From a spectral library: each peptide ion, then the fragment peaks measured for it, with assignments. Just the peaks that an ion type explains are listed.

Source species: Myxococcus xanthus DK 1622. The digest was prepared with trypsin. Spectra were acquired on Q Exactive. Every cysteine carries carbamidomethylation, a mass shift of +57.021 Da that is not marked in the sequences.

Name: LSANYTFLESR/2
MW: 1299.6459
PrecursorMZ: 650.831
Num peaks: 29
102.055 6 immonium E
120.081 31 immonium F
131.081 15 internal-SA-CO
136.076 42 immonium Y
158.093 8 y1-NH3
159.076 13 internal-SA
173.129 46 a2
175.119 35 y1
183.113 62 b2-H2O
186.087 18 internal-AN
201.123 51 b2
245.124 6 y2-NH3
250.118 5 internal-NY-CO
254.150 27 b3-H2O
262.151 41 y2
273.119 13 internal-SAN
278.114 5 internal-NY
386.204 5 b4
391.197 25 y3
504.281 28 y4
549.270 6 b5
752.393 100 y6
915.459 54 y7
1012.474 5 y8-NH3
1029.501 47 y8
1083.510 6 y9-NH3
1100.538 43 y9
1170.546 8 y10-NH3
1187.567 39 y10
Confidence in the match: confident, 99%